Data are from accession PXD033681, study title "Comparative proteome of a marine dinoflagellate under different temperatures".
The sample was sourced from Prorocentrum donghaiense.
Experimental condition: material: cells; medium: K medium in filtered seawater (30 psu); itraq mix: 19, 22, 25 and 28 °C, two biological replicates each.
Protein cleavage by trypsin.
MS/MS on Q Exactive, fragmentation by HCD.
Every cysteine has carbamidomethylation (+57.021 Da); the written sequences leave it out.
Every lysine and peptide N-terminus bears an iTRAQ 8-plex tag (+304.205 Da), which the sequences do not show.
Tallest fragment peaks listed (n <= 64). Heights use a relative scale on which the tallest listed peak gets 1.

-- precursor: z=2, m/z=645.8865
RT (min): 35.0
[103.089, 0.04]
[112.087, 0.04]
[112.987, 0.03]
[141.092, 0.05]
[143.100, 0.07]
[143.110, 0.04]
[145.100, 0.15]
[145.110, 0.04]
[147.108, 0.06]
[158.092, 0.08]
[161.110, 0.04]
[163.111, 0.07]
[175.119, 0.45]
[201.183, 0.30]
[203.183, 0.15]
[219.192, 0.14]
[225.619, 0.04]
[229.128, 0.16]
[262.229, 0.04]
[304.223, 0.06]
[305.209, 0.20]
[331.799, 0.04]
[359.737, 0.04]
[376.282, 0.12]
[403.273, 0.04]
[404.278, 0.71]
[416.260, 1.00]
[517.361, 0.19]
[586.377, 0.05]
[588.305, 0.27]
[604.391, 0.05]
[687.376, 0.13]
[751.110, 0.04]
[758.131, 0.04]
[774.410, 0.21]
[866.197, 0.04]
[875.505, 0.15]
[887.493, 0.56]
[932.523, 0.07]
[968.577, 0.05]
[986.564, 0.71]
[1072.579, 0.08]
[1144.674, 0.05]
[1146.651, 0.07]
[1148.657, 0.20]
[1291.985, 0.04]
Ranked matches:
1. VLSVGDGIAR 99%
Modified residues: only the fixed ones
Chemical formula: C49[13C]7H99N16[15N]O17
Calculated monoisotopic mass: 1289.7610 Da
Error: -2.0 ppm
Measured neutral mass: 1289.758 Da
Marked peaks: 416.260 y4, 404.278 b1, 887.493 y9, 175.119 y1, 588.305 y6, 774.410 y8, 305.209 cleaved tag, 517.361 b2, 229.128 y2-NH3, 875.505 b6, 687.376 y7, 376.282 a1, 158.092 y1-NH3, 932.523 b7, 586.377 b3-H2O, 604.391 b3, 112.087 immonium R-NH3